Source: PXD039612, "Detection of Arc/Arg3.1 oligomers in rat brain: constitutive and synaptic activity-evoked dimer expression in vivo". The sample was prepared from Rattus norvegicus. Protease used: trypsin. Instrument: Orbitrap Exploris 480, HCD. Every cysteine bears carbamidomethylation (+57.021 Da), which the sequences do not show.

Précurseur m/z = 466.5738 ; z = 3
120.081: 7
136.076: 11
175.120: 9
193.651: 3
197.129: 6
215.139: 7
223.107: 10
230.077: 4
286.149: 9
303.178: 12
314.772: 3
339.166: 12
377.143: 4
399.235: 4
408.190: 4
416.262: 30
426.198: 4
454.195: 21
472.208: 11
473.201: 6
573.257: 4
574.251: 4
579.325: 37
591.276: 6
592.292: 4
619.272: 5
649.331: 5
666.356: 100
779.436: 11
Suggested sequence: ELNDFISYLQR
Certainty: 99%
Modified residues: none
Molecular formula: C63H96N16O20
Calculated mass: 1396.6987 Da
Bonds covered: 7 of 10
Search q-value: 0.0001
Species: Rattus norvegicus
Observed mass: 1396.700 Da
Residues the ladder does not order: E1-D4
Marked peaks: 175.12: y1+ | 303.18: y2+ | 416.26: y3+ | 579.33: y4+ | 666.36: y5+ | 779.44: y6+ | 472.21: b4+ | 619.27: b5+ | 286.15: y2-NH3+ | 399.24: y3-NH3+ | 649.33: y5-NH3+ | 339.17: b3-H2O+ | 454.20: b4-H2O+ | 215.14: a2+ | 591.28: a5+ | 230.08: int ND | 377.14: int NDF | 120.08: immonium F | 136.08: immonium Y